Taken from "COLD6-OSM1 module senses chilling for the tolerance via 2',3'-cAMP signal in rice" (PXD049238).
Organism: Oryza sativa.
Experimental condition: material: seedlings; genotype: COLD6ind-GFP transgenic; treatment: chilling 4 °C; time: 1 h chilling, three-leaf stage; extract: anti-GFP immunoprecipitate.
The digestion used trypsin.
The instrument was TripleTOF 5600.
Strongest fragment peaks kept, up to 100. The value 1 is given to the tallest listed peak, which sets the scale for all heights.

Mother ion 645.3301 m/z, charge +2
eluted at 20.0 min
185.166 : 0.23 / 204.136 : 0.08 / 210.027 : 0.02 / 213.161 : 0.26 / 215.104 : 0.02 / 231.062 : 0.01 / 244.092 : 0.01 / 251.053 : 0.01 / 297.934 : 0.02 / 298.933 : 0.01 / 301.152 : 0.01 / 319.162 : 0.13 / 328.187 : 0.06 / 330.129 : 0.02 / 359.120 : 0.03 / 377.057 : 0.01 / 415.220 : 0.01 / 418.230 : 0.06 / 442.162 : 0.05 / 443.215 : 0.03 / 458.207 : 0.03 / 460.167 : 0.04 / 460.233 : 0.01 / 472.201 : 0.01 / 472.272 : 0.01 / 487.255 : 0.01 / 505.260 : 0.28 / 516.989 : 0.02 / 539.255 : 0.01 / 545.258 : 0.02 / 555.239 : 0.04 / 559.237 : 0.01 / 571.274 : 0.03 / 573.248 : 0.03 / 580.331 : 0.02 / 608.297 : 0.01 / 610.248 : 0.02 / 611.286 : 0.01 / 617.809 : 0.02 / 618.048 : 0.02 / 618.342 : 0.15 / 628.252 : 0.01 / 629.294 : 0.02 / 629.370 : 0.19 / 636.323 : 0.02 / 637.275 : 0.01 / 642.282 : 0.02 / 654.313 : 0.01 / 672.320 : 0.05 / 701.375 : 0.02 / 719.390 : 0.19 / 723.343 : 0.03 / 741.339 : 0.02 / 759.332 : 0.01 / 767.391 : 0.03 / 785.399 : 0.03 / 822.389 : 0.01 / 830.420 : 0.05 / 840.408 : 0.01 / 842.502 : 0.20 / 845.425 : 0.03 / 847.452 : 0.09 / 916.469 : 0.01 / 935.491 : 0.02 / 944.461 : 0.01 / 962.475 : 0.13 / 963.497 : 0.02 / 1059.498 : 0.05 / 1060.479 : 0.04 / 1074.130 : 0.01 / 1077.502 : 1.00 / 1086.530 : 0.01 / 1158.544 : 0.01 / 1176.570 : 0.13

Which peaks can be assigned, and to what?
y2 at 204.136 | y3 at 319.162 | y4 at 418.230 | y5 at 505.260 | y6 at 618.342 | y7 at 719.390 | y8 at 847.452 | y9 at 962.475 | y10 at 1077.502 | y10++ at 539.255 | y11 at 1176.570 | b2 at 213.161 | b3 at 328.187 | b4 at 443.215 | b5 at 571.274 | b6 at 672.320 | b7 at 785.399 | b10 at 1086.530 | y3-H2O at 301.152 | y5-H2O at 487.255 | y7-H2O at 701.375 | y8-NH3 at 830.420 | y8-H2O++ at 415.220 | y9-H2O at 944.461 | y10-H2O at 1059.498 | y10-NH3 at 1060.479 | y11-H2O at 1158.544 | b6-H2O at 654.313 | b7-H2O at 767.391 | a2 at 185.166 | precursor-H2O++ at 636.323 | VD internal at 215.104 | DD internal at 231.062 | DQ internal at 244.092 | VDD internal at 330.129 | DDQ internal at 359.120 | DDQT internal at 460.167

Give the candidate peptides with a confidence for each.
1) IVDDQTISVDGK (0.99)

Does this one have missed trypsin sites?
No, none.

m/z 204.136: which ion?
Peak at m/z 204.136, assigned y2: the last 2 residues (GK), charge 1+.

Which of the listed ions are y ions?
y2, y3, y4, y5, y6, y7, y8, y9, y10 and y11.